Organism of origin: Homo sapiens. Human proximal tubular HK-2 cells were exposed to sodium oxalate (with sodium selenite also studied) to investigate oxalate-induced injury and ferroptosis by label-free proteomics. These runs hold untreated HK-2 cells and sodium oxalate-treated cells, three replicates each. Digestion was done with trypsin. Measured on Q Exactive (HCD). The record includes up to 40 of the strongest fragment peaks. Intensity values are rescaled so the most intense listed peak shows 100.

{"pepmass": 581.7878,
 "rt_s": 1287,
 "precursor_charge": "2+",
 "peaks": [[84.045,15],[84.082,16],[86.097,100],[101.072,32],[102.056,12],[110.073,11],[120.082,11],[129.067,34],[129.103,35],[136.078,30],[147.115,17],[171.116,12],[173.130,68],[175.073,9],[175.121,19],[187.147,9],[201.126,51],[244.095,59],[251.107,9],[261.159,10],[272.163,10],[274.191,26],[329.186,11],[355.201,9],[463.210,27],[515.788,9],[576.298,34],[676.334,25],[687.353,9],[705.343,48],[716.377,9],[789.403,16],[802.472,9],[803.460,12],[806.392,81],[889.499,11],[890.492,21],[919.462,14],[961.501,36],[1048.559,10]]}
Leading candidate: GADLTEIC(+57.02)QR
Posterior probability: 99%
Mods: carbamidomethylation on C8
Calculated mass: 1161.5448 Da
Mass error: +13.9 ppm
Share of listed intensity explained: 47%
Cleavages seen: 7 of 9
Protein: Transitional endoplasmic reticulum ATPase (VCP, P55072)
Residues: 684-693
Protein's organism: Homo sapiens
Observed mass: 1161.561 Da
Cleavage: one end was not made by the enzyme
Order not shown by the fragments: G1-A2, C8-Q9
Annotation: 84.045: imm E-H2O, 86.097: imm L/I, 101.072: a2, 102.056: imm E, 129.067: b2, 175.121: y1, 244.095: b3, 463.210: y3, 576.298: y4, 705.343: y5, 806.392: y6